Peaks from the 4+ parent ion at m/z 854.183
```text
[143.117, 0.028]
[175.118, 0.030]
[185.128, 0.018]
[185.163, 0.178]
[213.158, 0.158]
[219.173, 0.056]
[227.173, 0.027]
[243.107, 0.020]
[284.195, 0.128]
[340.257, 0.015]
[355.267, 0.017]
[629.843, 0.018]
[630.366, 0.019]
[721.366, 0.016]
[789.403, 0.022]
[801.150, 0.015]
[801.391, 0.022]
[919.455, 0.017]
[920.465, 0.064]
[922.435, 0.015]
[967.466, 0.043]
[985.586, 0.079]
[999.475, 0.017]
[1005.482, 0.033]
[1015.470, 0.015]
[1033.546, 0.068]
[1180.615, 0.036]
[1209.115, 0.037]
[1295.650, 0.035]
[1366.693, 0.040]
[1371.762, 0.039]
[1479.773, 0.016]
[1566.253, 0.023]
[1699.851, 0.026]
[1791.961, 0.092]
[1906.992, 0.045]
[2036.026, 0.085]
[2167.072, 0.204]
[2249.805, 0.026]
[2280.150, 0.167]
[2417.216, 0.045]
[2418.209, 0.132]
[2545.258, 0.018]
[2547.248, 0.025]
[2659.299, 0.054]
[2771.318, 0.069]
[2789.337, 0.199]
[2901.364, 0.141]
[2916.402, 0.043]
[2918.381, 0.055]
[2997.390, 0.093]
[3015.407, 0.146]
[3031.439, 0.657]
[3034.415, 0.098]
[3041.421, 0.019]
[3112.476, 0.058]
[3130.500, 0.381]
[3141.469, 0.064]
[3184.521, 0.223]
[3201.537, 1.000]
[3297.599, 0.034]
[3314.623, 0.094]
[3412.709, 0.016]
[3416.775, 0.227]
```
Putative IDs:
1. VLAVNQENEHLMEDYEKLASDLLEWIRR, probability 99%
Molecular formula: C150H237N41O48S; Calculated mass: 3412.7085 Da; Backbone bonds with an ion: 15 of 27; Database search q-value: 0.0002; Source protein: Alpha-actinin-4 (ACTN4, O43707); Residues: 284-311; Precursor neutral mass: 3412.703 Da; Residues whose order the peaks leave open: N5-Q6, E7-E9, Y15-K17, A19-D21, L22-R27
Assigned peaks:
- y1, 175.118
- internal-LA, 185.128
- a2, 185.163
- b2, 213.158
- internal-LL, 227.173
- internal-NQ, 243.107
- b3, 284.195
- y10++, 629.843
- y7, 985.586
- y19++, 1209.115
- y11, 1371.762
- y14, 1791.961
- y15, 1906.992
- y16, 2036.026
- y17, 2167.072
- y18, 2280.150
- y19, 2417.216
- y22-H2O, 2771.318
- y22, 2789.337
- y24, 3031.439
- y25-H2O, 3112.476
- y25, 3130.500
- y26-NH3, 3184.521
- y26, 3201.537
- y27-NH3, 3297.599
- y27, 3314.623

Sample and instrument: The biological material was derived from Homo sapiens. The sample: material: kidney glomeruli (laser-microdissected, FFPE biopsy); clinical group: membranous nephropathy. Cleavage enzyme: trypsin. Spectrometer: Q Exactive.